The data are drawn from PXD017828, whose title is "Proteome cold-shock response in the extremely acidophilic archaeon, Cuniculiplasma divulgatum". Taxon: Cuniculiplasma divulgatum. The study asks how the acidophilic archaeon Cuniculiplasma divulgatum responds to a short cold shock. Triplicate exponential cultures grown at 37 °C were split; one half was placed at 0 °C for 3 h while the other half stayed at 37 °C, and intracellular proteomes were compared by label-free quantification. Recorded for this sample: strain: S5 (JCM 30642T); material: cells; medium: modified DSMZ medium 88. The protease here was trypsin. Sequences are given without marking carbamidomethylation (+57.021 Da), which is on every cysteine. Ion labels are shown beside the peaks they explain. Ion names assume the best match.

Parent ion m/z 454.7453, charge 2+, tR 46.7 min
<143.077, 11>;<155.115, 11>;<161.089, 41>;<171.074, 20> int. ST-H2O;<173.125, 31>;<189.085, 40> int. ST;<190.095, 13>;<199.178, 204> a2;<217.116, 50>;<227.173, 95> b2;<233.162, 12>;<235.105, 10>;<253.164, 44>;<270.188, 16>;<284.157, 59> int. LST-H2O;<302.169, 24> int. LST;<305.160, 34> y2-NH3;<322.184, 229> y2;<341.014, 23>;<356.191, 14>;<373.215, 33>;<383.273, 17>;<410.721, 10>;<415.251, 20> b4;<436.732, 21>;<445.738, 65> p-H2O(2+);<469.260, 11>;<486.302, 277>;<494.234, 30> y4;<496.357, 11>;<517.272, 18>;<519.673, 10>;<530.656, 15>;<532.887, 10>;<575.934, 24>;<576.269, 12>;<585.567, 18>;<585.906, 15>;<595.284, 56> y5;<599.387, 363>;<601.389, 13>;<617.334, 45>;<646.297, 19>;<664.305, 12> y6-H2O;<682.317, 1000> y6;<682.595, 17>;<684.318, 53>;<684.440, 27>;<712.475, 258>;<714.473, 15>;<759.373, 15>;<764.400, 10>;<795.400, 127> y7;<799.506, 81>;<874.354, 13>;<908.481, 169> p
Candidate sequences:
  LLSTGDFR (confidence 0.99)
Precursor mass error: -0.3 ppm | From protein: 50S ribosomal protein L15 (CPM_1547, A0A1N5VXA4) | Species: Cuniculiplasma divulgatum | Measured neutral mass: 907.476 Da | Order taken from the database: G5-D6, F7-R8